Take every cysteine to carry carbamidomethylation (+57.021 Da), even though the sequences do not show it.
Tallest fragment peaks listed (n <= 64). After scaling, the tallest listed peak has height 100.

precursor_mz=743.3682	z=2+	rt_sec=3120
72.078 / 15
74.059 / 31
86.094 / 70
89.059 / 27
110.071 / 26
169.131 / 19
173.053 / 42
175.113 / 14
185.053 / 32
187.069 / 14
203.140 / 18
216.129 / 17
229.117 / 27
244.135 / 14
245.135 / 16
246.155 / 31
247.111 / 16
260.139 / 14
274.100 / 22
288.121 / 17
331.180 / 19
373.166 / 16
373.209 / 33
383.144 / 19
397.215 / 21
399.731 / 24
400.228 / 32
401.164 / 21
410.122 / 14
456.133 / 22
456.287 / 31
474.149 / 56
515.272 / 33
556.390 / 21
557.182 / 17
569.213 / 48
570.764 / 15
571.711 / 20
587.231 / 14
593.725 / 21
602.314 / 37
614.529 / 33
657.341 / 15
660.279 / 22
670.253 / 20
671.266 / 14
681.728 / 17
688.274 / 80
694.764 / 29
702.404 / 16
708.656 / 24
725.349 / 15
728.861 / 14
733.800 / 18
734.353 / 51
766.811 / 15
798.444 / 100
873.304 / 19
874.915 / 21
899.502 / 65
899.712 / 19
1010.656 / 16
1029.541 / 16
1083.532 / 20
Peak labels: 72.078 -> imm V, 74.059 -> imm T, 86.094 -> imm L/I, 173.053 -> b2, 246.155 -> y2, 399.731 -> y8^2, 401.164 -> b4, 569.213 -> b6-H2O, 587.231 -> b6, 602.314 -> y6, 657.341 -> y13^2, 660.279 -> a7, 688.274 -> b7, 734.353 -> parent-H2O^2, 798.444 -> y8, 899.502 -> y9
Candidate: GDIDGETPVGDLAAR 90%
Modifications: none
Formula: C61H100N18O25
Calculated monoisotopic mass: 1484.7107 Da
Bonds covered: 6 of 14
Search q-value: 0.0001
Species: Haloferax mediterranei
Precursor neutral mass: 1484.722 Da
Order taken from the database: G1-D2, I3-D4, G5-E6, P8-V9, G10-A13, A14-R15

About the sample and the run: Sampled organism(s): Haloferax mediterranei ATCC 33500. Sample details: strain: R-4 (ATCC 33500); material: membrane fraction (detergent micelles); genotype: wild type; treatment: anaerobic with 50 mM nitrate (denitrifying); time: 6 days anaerobic incubation; medium: 20% salt water with 0.5% yeast extract; extract: Triton X-100 solubilised membrane proteins; method: reversed-phase peptide LC, positive ESI QTOF, Auto MS/MS. Digestion of the proteins employed trypsin. The data were collected using CID fragmentation.